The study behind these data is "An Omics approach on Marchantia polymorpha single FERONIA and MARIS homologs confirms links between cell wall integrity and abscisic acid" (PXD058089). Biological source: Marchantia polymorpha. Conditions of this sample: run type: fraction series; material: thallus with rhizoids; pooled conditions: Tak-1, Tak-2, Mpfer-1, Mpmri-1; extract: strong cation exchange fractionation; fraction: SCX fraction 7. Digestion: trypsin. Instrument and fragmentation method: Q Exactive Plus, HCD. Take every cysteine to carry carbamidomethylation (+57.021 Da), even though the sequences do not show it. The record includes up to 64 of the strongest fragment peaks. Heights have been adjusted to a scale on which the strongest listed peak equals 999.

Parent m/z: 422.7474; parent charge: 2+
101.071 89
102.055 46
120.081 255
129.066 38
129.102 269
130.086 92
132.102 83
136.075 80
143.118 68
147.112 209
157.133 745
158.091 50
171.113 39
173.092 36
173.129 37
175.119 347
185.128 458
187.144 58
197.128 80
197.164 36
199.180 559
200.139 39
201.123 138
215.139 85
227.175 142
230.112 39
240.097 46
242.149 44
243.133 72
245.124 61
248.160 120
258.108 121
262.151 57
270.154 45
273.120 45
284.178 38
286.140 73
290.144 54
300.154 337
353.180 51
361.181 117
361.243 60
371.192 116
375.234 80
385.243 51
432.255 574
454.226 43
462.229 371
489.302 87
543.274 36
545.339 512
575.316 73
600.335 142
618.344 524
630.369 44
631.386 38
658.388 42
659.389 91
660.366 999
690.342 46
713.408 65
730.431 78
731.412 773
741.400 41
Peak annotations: 143.12 (int(LG-CO)) | 157.13 (a(2)) | 158.09 (y(1)-NH3) | 171.11 (int(LG)) | 173.13 (int(IS-CO)) | 175.12 (y(1)) | 185.13 (b(2)) | 201.12 (int(IS)) | 245.12 (y(2)-NH3) | 262.15 (y(2)) | 286.14 (int(DLG)) | 300.15 (b(3)) | 375.23 (y(3)) | 432.26 (y(4)) | 545.34 (y(5)) | 660.37 (y(6))
Likeliest peptide: LADLGISR
Assignment confidence: 0.99
Mods: none
Calculated mass: 843.4814 Da
Precursor error: -1.4 ppm
Bonds covered: 6 of 7
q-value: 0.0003
Measured neutral mass: 843.480 Da